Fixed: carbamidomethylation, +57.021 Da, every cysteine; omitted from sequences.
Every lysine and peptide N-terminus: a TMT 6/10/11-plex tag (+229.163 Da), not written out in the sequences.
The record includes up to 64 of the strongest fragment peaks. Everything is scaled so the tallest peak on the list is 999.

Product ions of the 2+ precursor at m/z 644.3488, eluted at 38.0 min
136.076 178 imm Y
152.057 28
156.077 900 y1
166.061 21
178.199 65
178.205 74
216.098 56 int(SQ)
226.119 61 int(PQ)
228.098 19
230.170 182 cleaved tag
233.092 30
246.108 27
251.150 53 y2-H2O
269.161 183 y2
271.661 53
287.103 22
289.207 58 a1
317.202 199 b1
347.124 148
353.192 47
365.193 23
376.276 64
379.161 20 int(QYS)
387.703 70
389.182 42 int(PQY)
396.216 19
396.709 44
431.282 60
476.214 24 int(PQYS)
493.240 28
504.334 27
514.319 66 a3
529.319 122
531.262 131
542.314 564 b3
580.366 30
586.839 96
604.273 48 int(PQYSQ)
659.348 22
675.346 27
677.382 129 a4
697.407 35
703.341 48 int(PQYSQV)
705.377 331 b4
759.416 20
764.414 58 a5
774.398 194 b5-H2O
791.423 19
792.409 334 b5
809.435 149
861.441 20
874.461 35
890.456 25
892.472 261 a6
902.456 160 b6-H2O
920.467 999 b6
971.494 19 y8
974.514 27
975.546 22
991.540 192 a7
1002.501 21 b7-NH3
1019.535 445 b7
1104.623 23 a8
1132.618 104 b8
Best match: SPQYSQVIH (99%)
Mods: only the fixed ones | Calculated monoisotopic mass: 1286.6822 Da | Explained intensity: 78% | Bond coverage: 7 of 8 | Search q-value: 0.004 | Termini: one end was not made by the enzyme | Order not shown by the fragments: P2-Q3

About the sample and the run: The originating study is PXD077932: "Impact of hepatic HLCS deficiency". The sample derives from Mus musculus. The sample: run type: fraction series; material: liver; genotype: Hlcs floxed; time: 24 h fasted; tmt mix: eGFP-injected control and iCre-injected Hlcs liver knockout; fraction: 19. Proteins were subjected to digestion with trypsin. The instrument in this experiment was Orbitrap Fusion Lumos; ions were fragmented by HCD.